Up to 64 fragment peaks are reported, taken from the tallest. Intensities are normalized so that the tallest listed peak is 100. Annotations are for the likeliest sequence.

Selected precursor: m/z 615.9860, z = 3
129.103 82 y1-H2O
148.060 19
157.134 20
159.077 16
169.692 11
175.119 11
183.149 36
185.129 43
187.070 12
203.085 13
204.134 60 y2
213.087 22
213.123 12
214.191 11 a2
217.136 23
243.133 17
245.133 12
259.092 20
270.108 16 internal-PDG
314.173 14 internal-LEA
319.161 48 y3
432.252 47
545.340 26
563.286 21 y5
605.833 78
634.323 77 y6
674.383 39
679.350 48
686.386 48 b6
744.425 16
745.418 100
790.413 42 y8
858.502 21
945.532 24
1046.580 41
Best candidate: KILEAMPDGTGVAMIDGK
Match probability: 90%
Chemical formula: C79H136N20O26S2
Calculated mass: 1844.9376 Da
Precursor error: -0.8 ppm
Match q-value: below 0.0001
Source protein: Citrate lyase beta subunit (CCNA_03094, A0A0H3CAR4)
Protein positions: 302-319
Residues the ladder does not order: K1-M6, P7-T10, G11-V12, M14-I15, G17-K18
Likely interfering peptide: LATSLAELGVTR/2 at m/z 615.86, with y1 175.119, b2 185.129, y5 545.340, y6 674.383, y7 745.418, y8 858.502, y9 945.532, y10 1046.580

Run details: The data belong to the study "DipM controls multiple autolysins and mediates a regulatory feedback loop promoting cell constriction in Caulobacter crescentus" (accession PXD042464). Sample origin: Caulobacter vibrioides. Sample conditions: strain: NA1000 derivative; material: cells; extract: anti-FLAG co-immunoprecipitation after formaldehyde crosslinking. The digest was prepared with trypsin. Fragmentation was carried out by HCD, with Q Exactive Plus as the instrument.